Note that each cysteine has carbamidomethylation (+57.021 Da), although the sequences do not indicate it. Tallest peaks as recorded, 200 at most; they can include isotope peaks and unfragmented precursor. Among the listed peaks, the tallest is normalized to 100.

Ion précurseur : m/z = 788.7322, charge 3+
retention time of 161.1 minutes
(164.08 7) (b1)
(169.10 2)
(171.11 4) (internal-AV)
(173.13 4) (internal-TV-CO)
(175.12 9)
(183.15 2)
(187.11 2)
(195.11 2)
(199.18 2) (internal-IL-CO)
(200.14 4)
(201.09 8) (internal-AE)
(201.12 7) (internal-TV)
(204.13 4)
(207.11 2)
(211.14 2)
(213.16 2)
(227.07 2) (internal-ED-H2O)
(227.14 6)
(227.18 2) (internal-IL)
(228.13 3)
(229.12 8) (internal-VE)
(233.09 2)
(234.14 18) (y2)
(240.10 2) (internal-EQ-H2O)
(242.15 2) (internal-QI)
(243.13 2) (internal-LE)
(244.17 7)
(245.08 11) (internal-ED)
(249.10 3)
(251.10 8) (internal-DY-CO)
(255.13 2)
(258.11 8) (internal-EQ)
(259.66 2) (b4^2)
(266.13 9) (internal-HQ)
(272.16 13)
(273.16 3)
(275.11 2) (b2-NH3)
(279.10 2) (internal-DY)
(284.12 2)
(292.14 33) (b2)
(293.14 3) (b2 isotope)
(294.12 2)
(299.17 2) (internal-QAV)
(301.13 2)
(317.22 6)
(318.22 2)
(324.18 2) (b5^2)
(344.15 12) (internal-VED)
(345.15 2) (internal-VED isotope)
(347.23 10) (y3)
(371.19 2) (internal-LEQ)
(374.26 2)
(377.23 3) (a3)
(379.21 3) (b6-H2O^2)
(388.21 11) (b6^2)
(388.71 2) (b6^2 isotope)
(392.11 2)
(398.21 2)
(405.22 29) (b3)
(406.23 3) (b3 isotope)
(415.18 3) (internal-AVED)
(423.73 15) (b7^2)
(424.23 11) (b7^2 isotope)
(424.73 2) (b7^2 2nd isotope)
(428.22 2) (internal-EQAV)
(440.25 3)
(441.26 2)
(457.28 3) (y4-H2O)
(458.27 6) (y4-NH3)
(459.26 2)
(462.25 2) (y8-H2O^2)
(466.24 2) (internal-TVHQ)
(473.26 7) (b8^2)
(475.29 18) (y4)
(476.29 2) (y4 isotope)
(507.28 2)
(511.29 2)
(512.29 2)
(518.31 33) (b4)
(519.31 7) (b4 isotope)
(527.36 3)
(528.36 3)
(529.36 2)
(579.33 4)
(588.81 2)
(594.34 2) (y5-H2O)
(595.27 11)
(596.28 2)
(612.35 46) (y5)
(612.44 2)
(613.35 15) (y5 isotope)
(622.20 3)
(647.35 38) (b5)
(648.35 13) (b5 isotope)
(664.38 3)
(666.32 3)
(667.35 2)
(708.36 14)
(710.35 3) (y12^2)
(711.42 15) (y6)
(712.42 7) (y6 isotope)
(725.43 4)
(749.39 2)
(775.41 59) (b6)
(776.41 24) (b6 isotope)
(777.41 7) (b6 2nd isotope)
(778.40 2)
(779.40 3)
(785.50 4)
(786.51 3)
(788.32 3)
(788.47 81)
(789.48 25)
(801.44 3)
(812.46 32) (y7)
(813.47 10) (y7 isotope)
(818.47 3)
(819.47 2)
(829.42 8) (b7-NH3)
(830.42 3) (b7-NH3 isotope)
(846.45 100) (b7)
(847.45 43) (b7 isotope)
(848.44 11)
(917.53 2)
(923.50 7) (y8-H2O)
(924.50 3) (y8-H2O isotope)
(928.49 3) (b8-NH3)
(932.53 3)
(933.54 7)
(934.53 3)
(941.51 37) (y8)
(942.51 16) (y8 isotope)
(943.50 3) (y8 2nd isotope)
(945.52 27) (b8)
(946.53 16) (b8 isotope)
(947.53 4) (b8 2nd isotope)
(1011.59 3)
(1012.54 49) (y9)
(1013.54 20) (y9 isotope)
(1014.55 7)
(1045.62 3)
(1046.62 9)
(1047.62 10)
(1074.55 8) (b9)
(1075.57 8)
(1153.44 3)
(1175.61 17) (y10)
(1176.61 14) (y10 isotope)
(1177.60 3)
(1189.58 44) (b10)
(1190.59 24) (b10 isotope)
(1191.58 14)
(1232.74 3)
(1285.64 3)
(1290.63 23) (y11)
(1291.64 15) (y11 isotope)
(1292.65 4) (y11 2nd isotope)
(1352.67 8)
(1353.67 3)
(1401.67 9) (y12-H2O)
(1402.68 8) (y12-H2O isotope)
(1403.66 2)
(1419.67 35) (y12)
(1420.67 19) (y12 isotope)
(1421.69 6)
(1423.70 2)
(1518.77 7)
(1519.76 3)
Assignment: (+26)-HQILEQAVEDYAETVHQLSK [highly likely]
Modified residues: an acetaldehyde adduct on the N-terminus
Matched intensity: 74%
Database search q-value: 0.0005
Protein: Spectrin beta chain, non-erythrocytic 1 (Sptbn1, Q62261)
Position in protein: 1634-1653
Protein's organism: Mus musculus
Measured neutral mass: 2363.175 Da
Residues the ladder does not order: S19-K20

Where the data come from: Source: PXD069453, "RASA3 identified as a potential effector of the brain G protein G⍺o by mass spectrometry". The sample was taken from Mus musculus. The study asks whether activated Gαo directly binds effector proteins in the brain. Gαo complexes were immunopurified from mouse brain lysates pretreated with GDP or GTPγS, with control IgG immunoprecipitations as negative controls, in triplicate, and analysed by LC-MS/MS to find proteins enriched with active Gαo. Experimental condition: material: whole brain lysate immunoprecipitate; treatment: anti-Gαo IP, GDP; dose: 100 µM nucleotide; extract: gel plug in-gel tryptic digest. The proteins were cleaved with trypsin. Measured on Q Exactive Plus.